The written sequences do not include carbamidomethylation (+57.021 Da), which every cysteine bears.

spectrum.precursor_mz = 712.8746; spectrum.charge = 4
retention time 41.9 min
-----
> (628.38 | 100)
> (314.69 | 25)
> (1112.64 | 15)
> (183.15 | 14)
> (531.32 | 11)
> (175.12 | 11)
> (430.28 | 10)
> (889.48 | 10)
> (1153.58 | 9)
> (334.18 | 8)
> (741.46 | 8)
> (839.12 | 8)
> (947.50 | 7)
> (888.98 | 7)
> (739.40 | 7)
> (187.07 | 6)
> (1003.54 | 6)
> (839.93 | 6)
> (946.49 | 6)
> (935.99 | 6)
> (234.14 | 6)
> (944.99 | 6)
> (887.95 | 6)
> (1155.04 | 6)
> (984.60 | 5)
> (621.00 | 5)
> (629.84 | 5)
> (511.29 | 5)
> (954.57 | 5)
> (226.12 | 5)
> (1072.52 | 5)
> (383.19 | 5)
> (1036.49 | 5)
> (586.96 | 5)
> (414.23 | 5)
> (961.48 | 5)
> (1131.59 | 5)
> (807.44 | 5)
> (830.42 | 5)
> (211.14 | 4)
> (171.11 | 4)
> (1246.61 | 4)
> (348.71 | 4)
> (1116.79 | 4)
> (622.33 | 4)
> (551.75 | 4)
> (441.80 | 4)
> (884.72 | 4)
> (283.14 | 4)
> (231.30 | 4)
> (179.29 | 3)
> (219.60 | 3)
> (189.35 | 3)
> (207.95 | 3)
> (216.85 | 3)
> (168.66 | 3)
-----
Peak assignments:
175.12,y1 +R
430.28,y4 +AIA
531.32,y5 +T
628.38,y6 +P
314.69,y6 2+
741.46,y7 +I
1112.64,y10 +ENK
888.98,y16 2+
946.49,y17 2+ +N[Deamidated]
839.12,y23 3+
187.07,b2 +AD
171.11,int(IG)
183.15,int(PI-CO)
211.14,int(PI)
383.19,int(PIGD)
414.23,int(IGDK)
511.29,int(PIGDK)
889.48,y16 2+ 13C
Leading candidate: ADFPIGDKLN[Deamidated]GEIDHIENKIPTAIAR, strong, 85%
Mods: deamidation on N10; Chemical formula: C126H202N34O41; Monoisotopic mass: 2847.4767 Da; Precursor error: -2.6 ppm; Share of listed intensity explained: 58%; Bonds covered: 10 of 25; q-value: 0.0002; Source protein: Fused isobutyryl-CoA mutase (icmF, A5FHG1); Organism: Flavobacterium johnsoniae; Residues the ladder does not order: A1-D2, P4-L9, G11-I16, E17-K19, A23-A25

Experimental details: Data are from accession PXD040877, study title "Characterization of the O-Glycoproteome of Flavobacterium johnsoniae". Sampled organism(s): Flavobacterium johnsoniae UW101. Sample details: strain: UW101; extract: SDS-PAGE gel bands, trypsin digest. For digestion, trypsin was used. Spectra from Orbitrap Fusion Lumos.